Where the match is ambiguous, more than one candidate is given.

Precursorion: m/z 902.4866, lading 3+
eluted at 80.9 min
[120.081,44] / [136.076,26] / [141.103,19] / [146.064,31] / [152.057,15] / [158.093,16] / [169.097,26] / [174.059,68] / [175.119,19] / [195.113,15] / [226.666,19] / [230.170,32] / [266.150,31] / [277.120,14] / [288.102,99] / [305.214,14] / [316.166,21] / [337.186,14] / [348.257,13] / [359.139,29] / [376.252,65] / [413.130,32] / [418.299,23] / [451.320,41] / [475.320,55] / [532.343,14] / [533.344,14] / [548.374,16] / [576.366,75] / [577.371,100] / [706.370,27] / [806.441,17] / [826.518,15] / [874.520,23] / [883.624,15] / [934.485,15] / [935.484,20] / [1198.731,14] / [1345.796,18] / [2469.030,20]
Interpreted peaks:
y1	451.320
y2	883.624
y5	1198.731
y6	1345.796
b1	174.059
b2	288.102
b3	359.139
a1	146.064
APP internal	266.150
PAF internal	316.166
APPA internal	337.186
imm(F)	120.081
tag ion	305.214
Peptide call: [+42.0106]-MNAPPAFESFLLFEGEK[+304.2071]K[+304.2071]
Conf.: strong, 90%
PTMs: acetylation on the N-terminus, a TMTpro tag on K17 and a TMTpro tag on K18 | Molecular formula: C114[13C]14H195N23[15N]4O34S | Calculated monoisotopic mass: 2704.4432 Da | Backbone bonds with an ion: 7 of 17 | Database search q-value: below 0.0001 | Order taken from the database: P4-L12, E14-E16

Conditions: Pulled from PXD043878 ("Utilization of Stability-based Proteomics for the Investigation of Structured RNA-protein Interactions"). Origin (species): Homo sapiens. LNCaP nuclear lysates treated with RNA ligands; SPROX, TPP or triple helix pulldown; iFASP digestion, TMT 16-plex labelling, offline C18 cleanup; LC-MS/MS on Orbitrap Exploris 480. Experimental condition: strain: LNCaP; material: nuclear lysate. The protease here was trypsin. Setup: Orbitrap Exploris 480, HCD.